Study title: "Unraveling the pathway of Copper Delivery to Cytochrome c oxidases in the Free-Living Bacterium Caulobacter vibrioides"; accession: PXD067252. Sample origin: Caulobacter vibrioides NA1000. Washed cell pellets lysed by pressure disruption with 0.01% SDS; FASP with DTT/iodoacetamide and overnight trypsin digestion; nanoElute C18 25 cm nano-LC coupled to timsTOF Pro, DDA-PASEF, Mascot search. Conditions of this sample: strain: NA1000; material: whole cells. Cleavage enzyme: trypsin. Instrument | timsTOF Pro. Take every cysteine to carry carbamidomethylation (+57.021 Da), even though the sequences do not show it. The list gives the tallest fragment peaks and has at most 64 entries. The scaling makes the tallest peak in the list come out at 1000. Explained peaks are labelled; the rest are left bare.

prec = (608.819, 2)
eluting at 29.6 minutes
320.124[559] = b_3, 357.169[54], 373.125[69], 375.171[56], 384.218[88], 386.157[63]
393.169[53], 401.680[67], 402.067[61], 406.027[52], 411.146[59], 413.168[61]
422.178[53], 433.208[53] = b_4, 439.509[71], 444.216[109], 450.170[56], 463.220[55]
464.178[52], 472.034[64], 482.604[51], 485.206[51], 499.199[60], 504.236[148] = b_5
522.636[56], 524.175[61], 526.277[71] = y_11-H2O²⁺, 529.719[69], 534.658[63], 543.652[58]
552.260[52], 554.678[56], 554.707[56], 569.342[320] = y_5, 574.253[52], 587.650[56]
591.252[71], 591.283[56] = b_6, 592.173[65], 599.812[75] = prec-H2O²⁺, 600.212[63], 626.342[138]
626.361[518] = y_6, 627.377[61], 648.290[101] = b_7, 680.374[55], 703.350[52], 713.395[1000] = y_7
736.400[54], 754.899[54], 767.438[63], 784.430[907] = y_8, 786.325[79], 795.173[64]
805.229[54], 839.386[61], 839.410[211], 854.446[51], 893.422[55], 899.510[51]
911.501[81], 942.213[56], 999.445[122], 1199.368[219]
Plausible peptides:
1. FGDIASGPPVTR (confidence 85%)
Modified residues: none
Calculated mass: 1215.6248 Da
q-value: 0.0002
Cleavage: one end was not made by the enzyme